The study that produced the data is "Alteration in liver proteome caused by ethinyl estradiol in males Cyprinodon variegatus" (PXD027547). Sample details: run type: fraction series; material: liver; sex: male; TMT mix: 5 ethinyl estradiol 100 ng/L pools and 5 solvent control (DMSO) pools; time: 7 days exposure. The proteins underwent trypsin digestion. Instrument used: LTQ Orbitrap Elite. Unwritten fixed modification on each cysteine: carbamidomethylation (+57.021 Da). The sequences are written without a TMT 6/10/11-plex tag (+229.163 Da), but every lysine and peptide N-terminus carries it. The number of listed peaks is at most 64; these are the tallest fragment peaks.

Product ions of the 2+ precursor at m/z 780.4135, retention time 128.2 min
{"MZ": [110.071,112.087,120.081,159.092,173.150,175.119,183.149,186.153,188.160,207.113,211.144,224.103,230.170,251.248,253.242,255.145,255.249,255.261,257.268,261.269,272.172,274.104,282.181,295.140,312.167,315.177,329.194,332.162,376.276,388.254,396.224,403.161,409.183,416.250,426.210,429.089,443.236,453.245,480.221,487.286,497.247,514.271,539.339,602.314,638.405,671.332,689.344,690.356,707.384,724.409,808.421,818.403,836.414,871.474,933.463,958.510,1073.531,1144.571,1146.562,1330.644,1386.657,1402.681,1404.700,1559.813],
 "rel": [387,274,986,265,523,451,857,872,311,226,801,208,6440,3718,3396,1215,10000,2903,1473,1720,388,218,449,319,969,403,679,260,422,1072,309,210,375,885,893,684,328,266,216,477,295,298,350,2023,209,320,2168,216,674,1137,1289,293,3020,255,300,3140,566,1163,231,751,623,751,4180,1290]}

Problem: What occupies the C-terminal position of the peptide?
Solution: R, arginine.

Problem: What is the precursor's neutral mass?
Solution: Using (m/z − 1.00728) × 2, the mass is 1558.812 Da.

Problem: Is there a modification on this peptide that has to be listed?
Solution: No, nothing to report.

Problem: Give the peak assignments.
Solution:
y1 +R: 175.119
y2 +P: 272.172
y3 +G: 329.194
y4 +N: 443.236
y5 +A: 514.271
y7 +PI: 724.409
y8 +F: 871.474
y9 +S: 958.510
y10 +D: 1073.531
y11 +A: 1144.571
b1 +W: 416.250
b2 +A: 487.286
b3 +D: 602.314
b4 +S: 689.344
b5 +F: 836.414
b6 +P: 933.463
y2-NH3: 255.145
y3-NH3: 312.167
y4-NH3: 426.210
y5-NH3: 497.247
y7-NH3: 707.384
b4-H2O: 671.332
b5-H2O: 818.403
a1: 388.254
a5: 808.421
precursor: 1559.813
int. ADS: 274.104
int. PIA: 282.181
int. SFP: 332.162
int. PIAN: 396.224
int. PIANG: 453.245
immonium R-NH3: 112.087
immonium F: 120.081
immonium W: 159.092
whole tag: 230.170

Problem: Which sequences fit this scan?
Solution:
  WADSFPIANGPR - 0.99

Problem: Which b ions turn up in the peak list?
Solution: b1, b2, b3, b4, b5 and b6.